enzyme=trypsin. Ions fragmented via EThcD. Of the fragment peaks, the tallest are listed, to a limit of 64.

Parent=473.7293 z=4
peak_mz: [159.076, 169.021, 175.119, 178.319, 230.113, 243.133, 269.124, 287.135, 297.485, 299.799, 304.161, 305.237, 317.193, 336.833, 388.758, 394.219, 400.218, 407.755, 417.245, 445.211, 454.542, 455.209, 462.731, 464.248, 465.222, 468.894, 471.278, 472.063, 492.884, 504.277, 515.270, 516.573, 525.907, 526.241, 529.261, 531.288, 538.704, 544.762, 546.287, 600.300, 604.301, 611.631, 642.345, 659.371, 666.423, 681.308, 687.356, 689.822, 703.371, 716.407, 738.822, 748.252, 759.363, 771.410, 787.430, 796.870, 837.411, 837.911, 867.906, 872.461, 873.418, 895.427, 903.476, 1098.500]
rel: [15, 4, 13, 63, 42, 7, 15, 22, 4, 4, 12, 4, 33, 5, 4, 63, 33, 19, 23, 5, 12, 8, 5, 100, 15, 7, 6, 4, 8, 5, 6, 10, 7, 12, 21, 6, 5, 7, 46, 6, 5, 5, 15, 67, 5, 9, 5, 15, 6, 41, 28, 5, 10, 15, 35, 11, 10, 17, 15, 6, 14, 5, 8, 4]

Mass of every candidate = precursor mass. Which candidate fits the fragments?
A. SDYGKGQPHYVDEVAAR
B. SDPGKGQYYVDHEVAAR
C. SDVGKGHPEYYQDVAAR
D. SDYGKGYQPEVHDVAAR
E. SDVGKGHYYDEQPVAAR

Answer: C

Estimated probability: 0.98
Peak assignments: 175.119 y1; 317.193 y3; 445.211 b9-H2O++; 454.542 b12+++; 462.731 c9++; 492.884 b13+++; 504.277 c5; 515.270 z5; 525.907 b14+++; 526.241 b14+++ isotope; 531.288 y5; 681.308 b12++; 689.822 c12++; 738.822 b13++; 759.363 z13++; 796.870 c14++; 837.411 z15++; 837.911 z15++ isotope; 867.906 c16++; 1098.500 z9
Likely interfering peptide: GTQLELER [z=2] - 159.076 b2; 287.135 b3; 304.161 y2; 400.218 b4; 417.245 y3; 529.261 b5; 546.287 y4; 642.345 b6; 659.371 y5; 787.430 y6